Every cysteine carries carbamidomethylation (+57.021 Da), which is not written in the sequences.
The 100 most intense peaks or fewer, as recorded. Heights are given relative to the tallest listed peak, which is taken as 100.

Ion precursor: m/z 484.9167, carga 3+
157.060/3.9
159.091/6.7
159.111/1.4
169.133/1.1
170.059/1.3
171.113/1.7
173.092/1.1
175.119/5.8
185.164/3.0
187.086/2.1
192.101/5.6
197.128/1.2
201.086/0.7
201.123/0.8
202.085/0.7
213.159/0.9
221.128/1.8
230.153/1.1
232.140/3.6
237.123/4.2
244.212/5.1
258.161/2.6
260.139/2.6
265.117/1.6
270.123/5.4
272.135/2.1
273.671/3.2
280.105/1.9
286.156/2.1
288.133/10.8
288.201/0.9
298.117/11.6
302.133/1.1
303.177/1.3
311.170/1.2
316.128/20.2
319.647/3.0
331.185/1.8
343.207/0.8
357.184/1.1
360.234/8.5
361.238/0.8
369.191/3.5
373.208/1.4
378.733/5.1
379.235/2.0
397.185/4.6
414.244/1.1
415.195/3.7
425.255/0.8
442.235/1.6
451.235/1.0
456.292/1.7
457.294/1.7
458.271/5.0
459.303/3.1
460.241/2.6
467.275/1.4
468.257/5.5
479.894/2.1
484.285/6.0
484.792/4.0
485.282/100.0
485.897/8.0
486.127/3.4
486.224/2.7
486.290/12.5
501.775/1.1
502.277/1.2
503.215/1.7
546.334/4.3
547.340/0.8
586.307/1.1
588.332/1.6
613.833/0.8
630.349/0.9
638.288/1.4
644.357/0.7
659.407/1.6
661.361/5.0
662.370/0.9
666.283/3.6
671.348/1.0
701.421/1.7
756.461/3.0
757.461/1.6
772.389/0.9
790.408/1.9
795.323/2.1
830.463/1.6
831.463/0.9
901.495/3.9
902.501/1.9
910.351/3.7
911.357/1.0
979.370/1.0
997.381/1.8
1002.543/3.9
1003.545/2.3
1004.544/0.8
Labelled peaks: 373.208 y3, 460.241 y4, 588.332 y5, 701.421 y6, 830.463 y7, 901.495 y8, 1002.543 y9, 501.775 y9++, 265.117 b2, 442.235 y4-H2O, 286.156 y5-NH3++, 586.307 y10-NH3++, 237.123 a2, 159.091 immonium W, 502.277 y9++ 13C, 831.463 y7 13C, 902.501 y8 13C, 1003.545 y9 13C, 1004.544 y9 13C2
Peptide: YTWTAEIKSPEK
Confidence in the match: fairly high, 90%
Mods: none
Formula: C67H101N15O21
Precursor mass error: -0.9 ppm
Matched intensity: 11%
Bond coverage: 8 of 11
Neutral mass: 1451.728 Da
Order taken from the database: Y1-T2, P10-K12

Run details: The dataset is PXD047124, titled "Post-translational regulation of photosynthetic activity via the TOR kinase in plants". This one is from Nicotiana benthamiana. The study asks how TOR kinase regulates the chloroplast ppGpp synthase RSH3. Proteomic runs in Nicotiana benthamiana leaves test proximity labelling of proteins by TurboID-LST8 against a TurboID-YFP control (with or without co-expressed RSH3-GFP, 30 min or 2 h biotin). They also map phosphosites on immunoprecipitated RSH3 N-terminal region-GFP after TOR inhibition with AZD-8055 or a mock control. Conditions of this sample: material: leaf; treatment: vehicle (DMSO). The enzyme used for digestion was trypsin. Tandem mass spectra were obtained on Q Exactive by means of HCD fragmentation.